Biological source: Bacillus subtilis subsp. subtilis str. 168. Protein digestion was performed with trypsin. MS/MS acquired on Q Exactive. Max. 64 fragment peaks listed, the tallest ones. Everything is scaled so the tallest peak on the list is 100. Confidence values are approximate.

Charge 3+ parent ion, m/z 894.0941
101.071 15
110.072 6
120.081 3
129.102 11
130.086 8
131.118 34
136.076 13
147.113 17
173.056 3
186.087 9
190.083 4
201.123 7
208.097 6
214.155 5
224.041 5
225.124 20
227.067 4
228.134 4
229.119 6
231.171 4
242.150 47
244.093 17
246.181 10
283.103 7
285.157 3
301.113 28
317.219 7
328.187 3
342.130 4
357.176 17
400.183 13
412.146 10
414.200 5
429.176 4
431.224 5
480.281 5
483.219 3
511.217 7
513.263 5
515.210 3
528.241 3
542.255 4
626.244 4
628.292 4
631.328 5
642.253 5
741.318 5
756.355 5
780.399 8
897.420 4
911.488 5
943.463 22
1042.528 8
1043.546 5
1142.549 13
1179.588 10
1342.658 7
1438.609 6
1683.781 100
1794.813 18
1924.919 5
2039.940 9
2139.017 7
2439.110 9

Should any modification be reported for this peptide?
The answer is no.

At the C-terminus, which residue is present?
K = lysine.

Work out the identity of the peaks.
101.071  imm(Q)
110.072  imm(H)
129.102  y1-18
130.086  y1-17
136.076  imm(Y)
147.113  y1
173.056  internal-DG
186.087  internal-GQ
201.123  internal-DL-28
214.155  a2
225.124  b2-17
228.134  internal-QV
229.119  internal-DL
242.150  b2
244.093  internal-QD
246.181  y2
285.157  internal-GQV
301.113  internal-QDG
317.219  y3
328.187  internal-VDL
342.130  internal-PED
357.176  b3
400.183  internal-DGQV
414.200  b4
429.176  internal-QDGQ
480.281  y4
513.263  y8-17^2+
542.255  b5
642.253  internal-PEDYH
741.318  internal-PEDYHV
756.355  b7
780.399  y6
897.420  y14-18^2+
943.463  y7
1042.528  y8
1179.588  y9
1342.658  y10
1683.781  y13
1794.813  y14-17
1924.919  y15
2039.940  y16
2139.017  y17
2439.110  y20

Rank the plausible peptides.
IQDGQVDLQPEDYHVYWNYAVK [firm, 99%]